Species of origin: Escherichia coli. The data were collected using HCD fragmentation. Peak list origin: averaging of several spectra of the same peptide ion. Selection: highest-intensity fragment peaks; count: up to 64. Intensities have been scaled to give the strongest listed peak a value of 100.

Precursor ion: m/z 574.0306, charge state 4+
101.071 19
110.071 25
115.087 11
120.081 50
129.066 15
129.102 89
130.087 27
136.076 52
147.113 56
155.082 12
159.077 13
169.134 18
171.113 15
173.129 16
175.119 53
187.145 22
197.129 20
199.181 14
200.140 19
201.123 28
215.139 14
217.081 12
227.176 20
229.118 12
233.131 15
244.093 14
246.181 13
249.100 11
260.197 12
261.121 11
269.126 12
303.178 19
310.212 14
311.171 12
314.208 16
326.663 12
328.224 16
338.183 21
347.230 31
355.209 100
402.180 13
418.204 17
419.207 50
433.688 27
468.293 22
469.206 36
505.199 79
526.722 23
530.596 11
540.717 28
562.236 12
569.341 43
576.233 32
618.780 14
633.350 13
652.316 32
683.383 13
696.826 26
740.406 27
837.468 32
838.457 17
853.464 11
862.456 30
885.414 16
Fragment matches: 175.119 = y1 +R, 419.207 = y3 +PM(ox), 129.066 = b2 +AG, 244.093 = b3 +D, 696.826 = b14^2+, 355.209 = y3-CH4SO, 402.180 = y3-NH3, 468.293 = y4-CH4SO, 569.341 = y5-CH4SO, 683.383 = y6-CH4SO, 740.406 = y7-CH4SO, 837.468 = y8-CH4SO, 101.071 = a2, 838.457 = y8-CH4SO isotope
Proposed peptide: AGDQIQSGVDAAIKPGNTLPM(ox)R with a potassium ion in place of a proton (+37.956 Da) (unlocalised)
Estimated probability: 85%
From protein: Large ribosomal subunit protein uL2 (rplB, P60422); Residues: 112-133